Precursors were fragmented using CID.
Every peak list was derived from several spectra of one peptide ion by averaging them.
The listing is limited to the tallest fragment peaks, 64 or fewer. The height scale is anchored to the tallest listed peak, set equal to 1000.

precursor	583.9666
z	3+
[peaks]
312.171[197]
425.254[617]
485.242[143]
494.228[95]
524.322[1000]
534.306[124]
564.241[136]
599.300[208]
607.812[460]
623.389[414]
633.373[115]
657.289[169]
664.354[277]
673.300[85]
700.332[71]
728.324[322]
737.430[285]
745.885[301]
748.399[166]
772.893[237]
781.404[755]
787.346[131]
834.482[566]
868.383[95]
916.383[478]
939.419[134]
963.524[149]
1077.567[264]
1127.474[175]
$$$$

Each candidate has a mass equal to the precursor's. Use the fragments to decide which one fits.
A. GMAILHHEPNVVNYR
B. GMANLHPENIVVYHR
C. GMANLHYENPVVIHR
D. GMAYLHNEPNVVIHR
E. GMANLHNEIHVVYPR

Answer: D
b and y ions that find a matching peak: 3 for A, 3 for B, 12 for C, 17 for D and 4 for E.

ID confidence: very strong
Labelled peaks:
312.171: y_2
425.254: y_3
524.322: y_4
623.389: y_5
737.430: y_6
834.482: y_7
963.524: y_8
1077.567: y_9
607.812: y_10^2
664.354: y_11^2
745.885: y_12^2
781.404: y_13^2
673.300: b_6
787.346: b_7
916.383: b_8
1127.474: b_10
564.241: b_10^2
599.300: y_10-NH3^2
772.893: y_13-NH3^2
485.242: internal-AYLH
494.228: internal-LHNE